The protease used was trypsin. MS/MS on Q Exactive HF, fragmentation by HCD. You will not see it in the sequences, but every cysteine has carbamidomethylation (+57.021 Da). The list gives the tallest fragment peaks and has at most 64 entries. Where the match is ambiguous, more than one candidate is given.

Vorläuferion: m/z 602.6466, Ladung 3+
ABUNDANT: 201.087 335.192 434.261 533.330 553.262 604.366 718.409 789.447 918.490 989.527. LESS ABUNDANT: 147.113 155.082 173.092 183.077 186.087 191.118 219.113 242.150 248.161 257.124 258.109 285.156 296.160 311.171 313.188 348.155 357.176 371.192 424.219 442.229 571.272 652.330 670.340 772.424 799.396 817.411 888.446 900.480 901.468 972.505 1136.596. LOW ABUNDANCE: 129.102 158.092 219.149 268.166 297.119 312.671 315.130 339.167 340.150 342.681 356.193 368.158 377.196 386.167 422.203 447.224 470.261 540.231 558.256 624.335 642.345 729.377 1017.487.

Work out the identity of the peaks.
147.113: y1+
248.161: y2+
335.192: y3+
434.261: y4+
533.330: y5+
604.366: y6+
718.409: y7+
789.447: y8+
918.490: y9+
989.527: y10+
1136.596: y11+
201.087: b2+
442.229: b4+
571.272: b5+
670.340: b6+
817.411: b7+
888.446: b8+
1017.487: b9+
129.102: y1-H2O+
772.424: y8-NH3+
900.480: y9-H2O+
901.468: y9-NH3+
972.505: y10-NH3+
183.077: b2-H2O+
296.160: b3-H2O+
424.219: b4-H2O+
553.262: b5-H2O+
652.330: b6-H2O+
799.396: b7-H2O+
173.092: a2+
642.345: a6+
158.092: internal-AN-CO
186.087: internal-AN
191.118: internal-FA-CO
219.113: internal-FA
242.150: internal-LQ
257.124: internal-ANA
258.109: internal-QE
285.156: internal-NAV
297.119: internal-EAN-H2O
313.188: internal-ALQ
315.130: internal-EAN
339.167: internal-QEV-H2O
348.155: internal-FAE
356.193: internal-ANAV
357.176: internal-QEV
371.192: internal-LQE
386.167: internal-AEAN
447.224: internal-EVFA
470.261: internal-LQEV

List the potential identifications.
1. EALQEVFAEANAVVSTK | 0.99